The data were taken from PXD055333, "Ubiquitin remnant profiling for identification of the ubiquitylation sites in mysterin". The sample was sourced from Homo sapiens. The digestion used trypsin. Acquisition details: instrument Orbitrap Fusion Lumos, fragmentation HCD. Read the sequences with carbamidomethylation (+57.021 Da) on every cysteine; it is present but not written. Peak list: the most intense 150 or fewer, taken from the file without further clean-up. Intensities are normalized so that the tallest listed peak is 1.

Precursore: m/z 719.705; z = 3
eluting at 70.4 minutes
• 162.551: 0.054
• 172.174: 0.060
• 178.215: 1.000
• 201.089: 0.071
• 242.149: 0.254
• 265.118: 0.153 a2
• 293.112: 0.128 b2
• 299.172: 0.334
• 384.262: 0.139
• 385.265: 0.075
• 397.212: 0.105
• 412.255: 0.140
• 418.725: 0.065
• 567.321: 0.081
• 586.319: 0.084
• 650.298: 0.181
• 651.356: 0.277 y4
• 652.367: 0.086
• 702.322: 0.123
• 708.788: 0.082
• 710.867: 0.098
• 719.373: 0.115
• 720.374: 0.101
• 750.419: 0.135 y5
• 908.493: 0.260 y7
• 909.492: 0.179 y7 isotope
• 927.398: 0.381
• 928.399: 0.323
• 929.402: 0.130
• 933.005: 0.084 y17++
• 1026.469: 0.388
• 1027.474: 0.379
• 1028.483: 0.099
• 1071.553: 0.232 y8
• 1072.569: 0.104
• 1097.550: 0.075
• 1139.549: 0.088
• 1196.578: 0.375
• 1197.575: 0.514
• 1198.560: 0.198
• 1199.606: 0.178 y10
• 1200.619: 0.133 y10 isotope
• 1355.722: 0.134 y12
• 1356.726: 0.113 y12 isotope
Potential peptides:
  YEPVAEIGVGAYGTVYK[+114.0429]AR | probable
Mods: a diglycine remnant of ubiquitin on K17
Molecular formula: C98H149N25O30
Calculated mass: 2156.0902 Da
Organism: Homo sapiens
Neutral mass: 2156.093 Da
Order not shown by the fragments: Y1-E2, P3-I7, G8-V9, G10-A11, G13-T14, Y16-R19